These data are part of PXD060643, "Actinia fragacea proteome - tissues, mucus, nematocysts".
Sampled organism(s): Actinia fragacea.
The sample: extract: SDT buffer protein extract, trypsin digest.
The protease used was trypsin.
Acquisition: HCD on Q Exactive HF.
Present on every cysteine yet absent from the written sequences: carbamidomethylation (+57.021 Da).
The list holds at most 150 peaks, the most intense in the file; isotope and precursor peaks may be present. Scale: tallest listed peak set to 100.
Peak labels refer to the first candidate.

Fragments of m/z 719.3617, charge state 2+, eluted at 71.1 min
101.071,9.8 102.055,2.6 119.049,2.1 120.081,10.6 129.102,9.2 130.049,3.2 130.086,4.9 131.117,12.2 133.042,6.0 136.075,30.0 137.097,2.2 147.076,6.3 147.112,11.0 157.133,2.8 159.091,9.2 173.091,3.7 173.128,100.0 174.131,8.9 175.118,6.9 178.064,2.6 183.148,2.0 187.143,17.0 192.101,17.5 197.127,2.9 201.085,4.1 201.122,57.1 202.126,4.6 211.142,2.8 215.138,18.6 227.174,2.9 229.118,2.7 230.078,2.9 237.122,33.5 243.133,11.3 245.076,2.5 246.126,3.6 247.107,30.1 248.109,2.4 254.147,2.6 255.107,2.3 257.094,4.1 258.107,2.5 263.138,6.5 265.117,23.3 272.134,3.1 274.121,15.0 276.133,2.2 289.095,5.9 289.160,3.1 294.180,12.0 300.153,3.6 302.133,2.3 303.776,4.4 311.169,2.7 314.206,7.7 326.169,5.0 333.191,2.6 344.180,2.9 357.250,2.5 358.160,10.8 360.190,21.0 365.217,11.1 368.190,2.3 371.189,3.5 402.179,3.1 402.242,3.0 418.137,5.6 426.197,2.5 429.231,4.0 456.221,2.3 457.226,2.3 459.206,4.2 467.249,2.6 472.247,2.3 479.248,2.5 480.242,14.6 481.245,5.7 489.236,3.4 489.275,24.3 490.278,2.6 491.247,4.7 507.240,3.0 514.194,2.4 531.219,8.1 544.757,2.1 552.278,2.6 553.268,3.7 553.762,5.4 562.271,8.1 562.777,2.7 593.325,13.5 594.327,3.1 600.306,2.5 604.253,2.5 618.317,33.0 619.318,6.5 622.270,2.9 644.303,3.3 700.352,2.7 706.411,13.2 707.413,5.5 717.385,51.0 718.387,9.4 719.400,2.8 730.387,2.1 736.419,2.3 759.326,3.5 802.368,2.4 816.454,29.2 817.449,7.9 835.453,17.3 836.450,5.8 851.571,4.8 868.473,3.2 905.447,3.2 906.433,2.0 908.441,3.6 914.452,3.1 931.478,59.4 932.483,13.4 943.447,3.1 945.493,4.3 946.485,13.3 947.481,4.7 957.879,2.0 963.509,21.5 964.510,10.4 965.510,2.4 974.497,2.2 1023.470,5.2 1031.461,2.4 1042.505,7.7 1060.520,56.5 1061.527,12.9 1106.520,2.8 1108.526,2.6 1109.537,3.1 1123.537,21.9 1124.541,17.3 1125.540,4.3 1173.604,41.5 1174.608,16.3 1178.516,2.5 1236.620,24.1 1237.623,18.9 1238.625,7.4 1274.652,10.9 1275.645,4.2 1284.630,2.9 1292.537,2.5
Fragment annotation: y1 +R 175.12, y2 +N 289.16, y3 +L 402.24, y4 +S 489.28, y5 +E 618.32, y6 +V 717.39, y7 +V 816.45, y8 +D 931.48, y9 +E 1060.52, y10 +L 1173.60, y11 +T 1274.65, b2 +YT 265.12, b4 +LE 507.24, b5 +D 622.27, y2-NH3 272.13, y4-NH3 472.25, y5-H2O 600.31, y6-NH3 700.35, y8-NH3 914.45, y9-H2O 1042.51, b2-H2O 247.11, b3-H2O 360.19, b4-H2O 489.24, b5-H2O 604.25, a2 237.12, a4 479.25, internal-SL-CO 173.13, internal-TL-CO 187.14, internal-TL-H2O 197.13, internal-SL 201.12, internal-TL 215.14, internal-VE 229.12, internal-LE 243.13, internal-ED 245.08, internal-TLE-H2O 326.17, internal-TLE 344.18, internal-LED 358.16, internal-VESL 429.23, internal-LEDV 457.23, internal-TLED 459.21, immonium E 102.06, immonium Y 136.08, internal-SL-CO isotope 174.13, internal-SL isotope 202.13, b2-H2O isotope 248.11, y4 isotope 490.28, y5 isotope 619.32, y6 isotope 718.39, y8 isotope 932.48, y9 isotope 1061.53, y10 isotope 1174.61, y11 isotope 1275.65
Top candidate: YTLEDVVESLNR 99%
Modified residues: none
Calculated monoisotopic mass: 1436.7147 Da
Error: -4.1 ppm
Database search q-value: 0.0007
From protein: Isocitrate dehydrogenase [NAD] subunit, mitochondrial (LOC116293735, A0A6P8HMX2)
Order not fixed by the main ion series: none